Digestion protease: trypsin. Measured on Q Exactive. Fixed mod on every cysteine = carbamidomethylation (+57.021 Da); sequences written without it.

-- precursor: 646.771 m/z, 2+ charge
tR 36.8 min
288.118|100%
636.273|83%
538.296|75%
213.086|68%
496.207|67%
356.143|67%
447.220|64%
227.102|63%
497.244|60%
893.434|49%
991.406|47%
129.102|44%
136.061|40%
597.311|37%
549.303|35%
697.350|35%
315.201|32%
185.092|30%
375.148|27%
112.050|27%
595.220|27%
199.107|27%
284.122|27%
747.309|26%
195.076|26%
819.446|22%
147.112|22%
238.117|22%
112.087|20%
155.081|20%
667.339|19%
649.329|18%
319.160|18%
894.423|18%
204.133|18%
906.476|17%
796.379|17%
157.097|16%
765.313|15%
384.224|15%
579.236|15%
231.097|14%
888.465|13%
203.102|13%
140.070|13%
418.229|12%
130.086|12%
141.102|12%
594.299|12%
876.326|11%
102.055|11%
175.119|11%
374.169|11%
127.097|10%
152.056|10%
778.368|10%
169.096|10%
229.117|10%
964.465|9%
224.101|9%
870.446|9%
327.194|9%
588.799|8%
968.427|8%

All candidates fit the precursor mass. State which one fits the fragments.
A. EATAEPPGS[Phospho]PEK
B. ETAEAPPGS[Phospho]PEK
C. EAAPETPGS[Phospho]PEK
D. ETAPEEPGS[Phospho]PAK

D. Count of matched b and y ions: 3 for A, 4 for B, 1 for C and 7 for D.

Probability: 0.90
Ion assignments: 102.055 = a(1)+, 129.102 = y(1)-H2O+, 130.086 = y(1)-NH3+, 147.112 = y(1)+, 203.102 = a(2)+, 213.086 = b(2)-H2O+, 231.097 = b(2)+, 284.122 = b(3)-H2O+, 315.201 = y(3)+, 356.143 = int. PEE, 384.224 = y(4)-H3PO4+, 447.220 = y(9)-H3PO4++, 496.207 = y(9)++, 538.296 = y(6)-H3PO4+, 636.273 = y(6)+, 667.339 = y(7)-H3PO4+, 747.309 = y(7)-H2O+, 765.313 = y(7)+, 796.379 = y(8)-H3PO4+, 893.434 = y(9)-H3PO4+, 964.465 = y(10)-H3PO4+, 991.406 = y(9)+